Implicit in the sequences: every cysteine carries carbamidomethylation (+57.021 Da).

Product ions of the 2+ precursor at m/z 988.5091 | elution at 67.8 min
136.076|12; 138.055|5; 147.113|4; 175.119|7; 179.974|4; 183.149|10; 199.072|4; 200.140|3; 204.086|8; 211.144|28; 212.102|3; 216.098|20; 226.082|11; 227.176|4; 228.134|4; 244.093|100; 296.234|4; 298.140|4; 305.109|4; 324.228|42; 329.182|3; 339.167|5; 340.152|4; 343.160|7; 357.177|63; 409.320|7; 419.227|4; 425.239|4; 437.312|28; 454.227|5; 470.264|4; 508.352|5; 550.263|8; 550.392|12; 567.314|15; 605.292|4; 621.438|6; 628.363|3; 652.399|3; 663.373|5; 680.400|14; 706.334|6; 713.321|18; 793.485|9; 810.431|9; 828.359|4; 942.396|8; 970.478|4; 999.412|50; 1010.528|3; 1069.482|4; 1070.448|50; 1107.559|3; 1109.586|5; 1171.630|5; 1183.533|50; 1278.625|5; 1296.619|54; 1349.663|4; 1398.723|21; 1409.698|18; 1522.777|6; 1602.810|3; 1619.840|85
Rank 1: NEIPLIIIAGNDYGSGSSR (firm)
PTMs: none
Bonds covered: 13 of 18
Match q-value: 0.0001
Taxon: Psylliodes chrysocephalus
Stretches of unproven order: N1-E2, G14-S18
Assignments:
- b2, 244.093
- y16, 1619.840
- b3, 357.177
- y13, 1296.619
- y12, 1183.533
- y10, 999.412
- y11, 1070.448
- internal IPL, 324.228
- internal IP, 211.144
- internal IPLI, 437.312
- a2, 216.098
- y7, 713.321
- y14, 1409.698
- b5, 567.314
- b6, 680.400
- immonium Y, 136.076
- b2-H2O, 226.082
- internal IP-CO, 183.149
- y16^2, 810.431
- b7, 793.485
- y6, 550.263
- y9, 942.396
- y1, 175.119
- internal PLIIIA, 621.438
- y15, 1522.777
- b4, 454.227
- b6-NH3, 663.373
- b3-H2O, 339.167
- b3-NH3, 340.152
- y8, 828.359
- internal LI, 227.176
- y16-NH3, 1602.810
- a6, 652.399
- a3, 329.182

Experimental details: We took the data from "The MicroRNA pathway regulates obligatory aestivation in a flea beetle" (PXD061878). Biological source: Psylliodes chrysocephalus. Experimental condition: material: whole body, adult females (pool of 4). Enzyme used for proteolysis: trypsin. Acquired on Q Exactive with HCD.